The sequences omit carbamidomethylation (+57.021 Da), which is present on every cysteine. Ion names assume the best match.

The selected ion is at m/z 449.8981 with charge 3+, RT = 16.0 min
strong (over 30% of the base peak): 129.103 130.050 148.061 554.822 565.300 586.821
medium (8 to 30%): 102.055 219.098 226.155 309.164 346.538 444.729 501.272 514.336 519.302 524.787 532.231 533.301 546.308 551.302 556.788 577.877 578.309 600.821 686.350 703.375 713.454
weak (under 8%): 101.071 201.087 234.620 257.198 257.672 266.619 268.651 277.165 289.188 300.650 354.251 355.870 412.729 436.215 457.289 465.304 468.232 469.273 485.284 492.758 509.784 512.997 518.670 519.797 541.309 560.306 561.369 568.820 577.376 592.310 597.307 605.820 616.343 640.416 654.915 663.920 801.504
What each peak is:
imm Q 101.071
imm E 102.055
y1-H2O 130.050
y1 148.061
y2-H2O 201.087
y2 219.098
b4++ 266.619
b7-NH3++ 436.215
b7++ 444.729
b4-CH4SO 468.232
int SRLQ 485.284
b8-NH3++ 492.758
b8++ 501.272
b4 532.231
b9-NH3++ 556.788
b9++ 565.300
b10-NH3++ 592.310
b10++ 600.821
y5 616.343
y6-NH3 686.350
y6 703.375
First choice: M(+15.99)NRNISRLQAE (prob. 0.99)
Molecular formula: C53H94N20O19S
Precursor error: -0.0 ppm
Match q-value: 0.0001
Protein match: Keratin, type II cytoskeletal 8 (KRT8, P05787)
Residues: 310-320
Organism: Homo sapiens
Neutral mass: 1346.672 Da

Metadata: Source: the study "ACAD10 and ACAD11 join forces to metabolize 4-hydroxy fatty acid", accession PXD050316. This one is from Homo sapiens. The study examines how ACAD10 and ACAD11 metabolize 4-hydroxy fatty acids and how ACAD10 is internally cleaved during maturation. This dataset contains proteomic analysis of HA-tagged ACAD10 pulled down from HepG2 cells, used to map the internal cleavage site of ACAD10 by searching with trypsin or GluC (semi-specific) digestion settings. HA/SBP-tagged ACAD10 affinity-purified from HepG2 lysate with anti-HA or streptavidin beads; S-Trap digestion with trypsin/LysC; nano-LC reversed-phase C18 gradient; Orbitrap Fusion Lumos DDA with HCD, Orbitrap MS1/MS2; Proteome Discoverer Sequest search. Proteolysis: Glu-C. Instrument: Orbitrap Fusion Lumos, HCD.